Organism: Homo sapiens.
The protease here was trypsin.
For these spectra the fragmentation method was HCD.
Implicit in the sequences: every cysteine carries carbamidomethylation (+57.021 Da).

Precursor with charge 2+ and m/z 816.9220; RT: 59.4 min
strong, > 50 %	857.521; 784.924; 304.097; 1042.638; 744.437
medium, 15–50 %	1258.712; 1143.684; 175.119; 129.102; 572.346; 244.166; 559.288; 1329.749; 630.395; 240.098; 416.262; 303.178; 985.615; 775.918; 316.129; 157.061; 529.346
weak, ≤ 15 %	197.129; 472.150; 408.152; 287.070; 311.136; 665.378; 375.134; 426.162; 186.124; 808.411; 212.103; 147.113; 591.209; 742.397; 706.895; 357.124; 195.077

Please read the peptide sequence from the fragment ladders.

The precursor ion at m/z 816.9220 carries charge 2+, so its neutral mass is 1631.829 Da.

y ladder from the C-terminus, baseline water + proton = 19.018:
y1 175.119: +156.101 = R
y2 303.178: +128.059 = Q
y3 416.262: +113.084 = L/I
y4 529.346: +113.084 = L/I
y5 630.395: +101.049 = T
y6 744.437: +114.042 = N
y7 857.521: +113.084 = L/I
y8 985.615: +128.094 = K
y9 1042.638: +57.023 = G
y10 1143.684: +101.046 = T
y11 1258.712: +115.028 = D
y12 1329.749: +71.037 = A
From the last y ion to the intact peptide (MH+): 303.09 = a gap that this step does not resolve

Take a proton (1.007) as the start and read the b series from the N-terminus:
b ion 304.097: +303.090 = a gap that this step does not resolve
b ion 375.134: +71.037 = A
b ion 591.209: +216.075 = perhaps D + T, or E + S (order unknown)

These steps get as far as [gap 303.090]ADTGKLNTLLQR, leaving the gaps open. Mass does not tell L from I, so L stands for either.

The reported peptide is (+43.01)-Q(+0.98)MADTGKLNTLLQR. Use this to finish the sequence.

- (+43.01)-Q(+0.98)M: calculated 303.089, observed 303.090
The whole peptide comes to 1631.830 Da, against 1631.829 measured.

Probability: 0.99
Assigned peaks:
  175.119 y1
  303.178 y2
  416.262 y3
  529.346 y4
  630.395 y5
  744.437 y6
  857.521 y7
  985.615 y8
  1042.638 y9
  1143.684 y10
  572.346 y10 2+
  1258.712 y11
  1329.749 y12
  665.378 y12 2+
  304.097 b2
  375.134 b3
  591.209 b5
  287.070 b2-NH3
  357.124 b3-H2O
  472.150 b4-H2O
  808.411 prec-NH3 2+
  186.124 internal GK